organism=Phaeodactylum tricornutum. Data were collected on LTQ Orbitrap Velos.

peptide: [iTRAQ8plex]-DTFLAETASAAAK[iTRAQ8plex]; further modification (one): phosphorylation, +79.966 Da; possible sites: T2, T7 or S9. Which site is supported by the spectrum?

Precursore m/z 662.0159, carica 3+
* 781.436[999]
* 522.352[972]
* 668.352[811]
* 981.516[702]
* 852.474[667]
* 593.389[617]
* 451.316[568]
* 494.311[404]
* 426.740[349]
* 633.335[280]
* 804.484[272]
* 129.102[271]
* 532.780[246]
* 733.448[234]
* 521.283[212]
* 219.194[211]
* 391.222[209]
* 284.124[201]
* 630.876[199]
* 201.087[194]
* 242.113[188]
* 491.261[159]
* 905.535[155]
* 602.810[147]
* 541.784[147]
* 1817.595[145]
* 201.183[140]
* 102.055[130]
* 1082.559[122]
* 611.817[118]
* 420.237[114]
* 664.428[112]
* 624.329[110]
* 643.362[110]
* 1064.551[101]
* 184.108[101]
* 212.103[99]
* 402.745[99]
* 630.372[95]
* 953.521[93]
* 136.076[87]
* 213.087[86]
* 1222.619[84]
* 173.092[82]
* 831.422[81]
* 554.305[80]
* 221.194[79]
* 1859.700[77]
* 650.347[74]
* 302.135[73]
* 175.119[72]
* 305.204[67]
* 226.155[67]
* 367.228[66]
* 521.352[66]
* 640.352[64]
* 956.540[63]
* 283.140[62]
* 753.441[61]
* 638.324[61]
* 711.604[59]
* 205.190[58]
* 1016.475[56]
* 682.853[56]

The modification sits at S9, so the peptide is [iTRAQ8plex]-DTFLAETAS[Phospho]AAAK[iTRAQ8plex]. The site that agrees with y(5) at 831.422 and b(7) at 1082.559 is S9 and not T7. b(3) at 668.352, b(4) at 781.436 and b(6) at 981.516 can be matched with the modification on S9, but not with it on T2.

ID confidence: 99%
Fragment assignments: 102.06 immonium E; 173.09 internal-TA; 201.09 internal-AE; 284.12 internal-AET-H2O; 302.14 internal-AET; 367.23 y(5)-H3PO4(2+); 402.75 y(6)-H3PO4(2+); 420.24 b(1); 451.32 y(1); 521.28 b(2); 522.35 y(2); 593.39 y(3); 640.35 a(3); 650.35 b(3)-H2O; 664.43 y(4); 668.35 b(3); 733.45 y(5)-H3PO4; 753.44 a(4); 781.44 b(4); 804.48 y(6)-H3PO4; 831.42 y(5); 852.47 b(5); 905.54 y(7)-H3PO4; 953.52 a(6); 981.52 b(6); 1064.55 b(7)-H2O; 1082.56 b(7); 1222.62 b(9)-H3PO4